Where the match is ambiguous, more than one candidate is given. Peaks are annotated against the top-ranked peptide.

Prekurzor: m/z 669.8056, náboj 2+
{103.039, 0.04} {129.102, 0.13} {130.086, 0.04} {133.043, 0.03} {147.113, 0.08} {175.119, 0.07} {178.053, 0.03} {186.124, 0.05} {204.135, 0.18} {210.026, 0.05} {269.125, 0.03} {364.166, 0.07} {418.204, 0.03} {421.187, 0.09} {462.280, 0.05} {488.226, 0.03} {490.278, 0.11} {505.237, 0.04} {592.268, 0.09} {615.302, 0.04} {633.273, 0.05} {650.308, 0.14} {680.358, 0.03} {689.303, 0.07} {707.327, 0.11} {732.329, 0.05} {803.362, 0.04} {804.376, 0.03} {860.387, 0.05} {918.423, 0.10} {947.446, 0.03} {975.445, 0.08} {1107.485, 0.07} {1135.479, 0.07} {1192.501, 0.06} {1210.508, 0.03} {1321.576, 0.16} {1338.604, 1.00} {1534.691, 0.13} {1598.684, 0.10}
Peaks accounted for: 129.102 -> y_1-H2O | 130.086 -> y_1-NH3 | 133.043 -> immonium C(cam) | 147.113 -> y_1 | 186.124 -> y_2-H2O | 204.135 -> y_2 | 269.125 -> int. GPN | 364.166 -> y_3 | 421.187 -> y_4 | 462.280 -> a_4 | 488.226 -> b_9++ | 490.278 -> b_4 | 650.308 -> b_5 | 689.303 -> y_7 | 707.327 -> b_6 | 804.376 -> b_7 | 918.423 -> b_8 | 947.446 -> a_9 | 975.445 -> b_9 | 1107.485 -> a_10 | 1135.479 -> b_10 | 1192.501 -> b_11 | 1338.604 -> precursor
Possible peptides: {"RYGIC(+57.02)GPNGC(+57.02)GK": "secure"}
Mods: carbamidomethylation on C5 and carbamidomethylation on C10
Source protein: Elongation factor 3A (YEF3, P16521)
Protein's organism: Saccharomyces cerevisiae
Observed mass: 1337.597 Da
Order not fixed by the main ion series: R1-I4

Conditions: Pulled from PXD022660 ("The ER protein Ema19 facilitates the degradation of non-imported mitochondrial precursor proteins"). Species in the dataset: Chlamydomonas reinhardtii and Saccharomyces cerevisiae. Yeast grown in full glucose medium, glass-bead lysis, GFP-Trap pull-down, on-bead trypsin digest, C18 stage tips; 30 cm C18 column, 90 min gradient, Q Exactive HF, data-dependent top15 HCD. Experimental condition: material: cell lysate; medium: full medium with 2% glucose; extract: GFP-Trap co-immunoprecipitation, on-bead tryptic digest. Digested with trypsin. Analysis was carried out on Q Exactive HF. Note that fragments of known charge are reported as if singly charged.